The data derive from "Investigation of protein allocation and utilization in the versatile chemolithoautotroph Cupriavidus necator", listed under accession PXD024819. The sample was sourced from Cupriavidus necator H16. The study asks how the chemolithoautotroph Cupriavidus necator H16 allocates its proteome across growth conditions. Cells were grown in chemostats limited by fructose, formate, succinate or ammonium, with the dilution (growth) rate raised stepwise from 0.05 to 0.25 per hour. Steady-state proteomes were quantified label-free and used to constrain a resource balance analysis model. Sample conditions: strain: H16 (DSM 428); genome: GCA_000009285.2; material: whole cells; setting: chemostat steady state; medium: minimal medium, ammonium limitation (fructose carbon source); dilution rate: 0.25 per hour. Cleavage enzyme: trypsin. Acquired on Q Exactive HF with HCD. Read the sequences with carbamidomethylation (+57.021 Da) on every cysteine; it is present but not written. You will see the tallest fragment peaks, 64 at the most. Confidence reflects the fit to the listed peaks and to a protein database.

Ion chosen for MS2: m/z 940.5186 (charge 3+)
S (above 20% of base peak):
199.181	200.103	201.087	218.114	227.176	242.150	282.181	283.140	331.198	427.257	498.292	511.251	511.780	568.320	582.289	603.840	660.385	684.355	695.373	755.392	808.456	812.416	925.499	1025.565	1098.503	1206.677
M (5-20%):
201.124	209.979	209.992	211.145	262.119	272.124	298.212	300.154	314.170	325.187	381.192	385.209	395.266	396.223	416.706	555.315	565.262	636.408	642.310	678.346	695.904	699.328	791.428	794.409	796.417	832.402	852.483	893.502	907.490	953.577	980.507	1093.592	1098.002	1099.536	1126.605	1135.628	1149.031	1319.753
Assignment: LIAEAGEAGLPLAIATTTTPANLDALLQA 0.80; LIAEAGEAGIPLAIATTTTPANLDALLQA 0.20
Identified fragments (top candidate): 925.499 [b10], 200.103 [y2-H2O], 201.087 [y2-NH3], 218.114 [y2], 812.416 [b9], 1206.677 [b13], 511.251 [PANLD internal], 242.150 [LQ internal], 1025.565 [y10], 227.176 [b2], 755.392 [b8], 582.289 [PANLDA internal], 282.181 [PLA internal], 199.181 [a2], 331.198 [y3], 684.355 [b7], 283.140 [PAN internal], 498.292 [b5], 427.257 [b4], 907.490 [b10-H2O], 298.212 [b3], 272.124 [AEA internal], 314.170 [y3-NH3], 385.209 [IAEA internal], 396.223 [PANL internal], 211.145 [LP internal], 300.154 [TTP internal], 555.315 [b6], 794.409 [b9-H2O], 1319.753 [b14], 1126.605 [y11], 1135.628 [b12], 395.266 [LPLA internal]